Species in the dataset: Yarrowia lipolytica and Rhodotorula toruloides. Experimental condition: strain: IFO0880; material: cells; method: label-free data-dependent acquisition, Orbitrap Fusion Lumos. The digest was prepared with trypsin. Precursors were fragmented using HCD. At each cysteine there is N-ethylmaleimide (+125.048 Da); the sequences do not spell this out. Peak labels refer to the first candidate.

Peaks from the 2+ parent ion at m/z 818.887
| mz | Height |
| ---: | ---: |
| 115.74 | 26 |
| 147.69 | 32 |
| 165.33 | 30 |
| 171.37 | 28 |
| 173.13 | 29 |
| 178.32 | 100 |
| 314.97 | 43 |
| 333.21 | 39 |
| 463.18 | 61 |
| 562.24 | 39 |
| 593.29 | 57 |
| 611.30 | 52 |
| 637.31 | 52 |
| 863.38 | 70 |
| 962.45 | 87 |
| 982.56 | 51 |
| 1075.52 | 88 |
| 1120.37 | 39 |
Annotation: y3 = 333.21; b4 = 463.18; b5 = 562.24; y8 = 863.38; y9 = 962.45; y10 = 1075.52
Ranked matches:
1) DFAEVIVANDDDSVK (confidence 90%)
Modified residues: none
Elemental formula: C70H109N17O28
Bonds covered: 5 of 14
Neutral mass: 1635.759 Da
Order taken from the database: D1-E4, A8-D12, S13-K15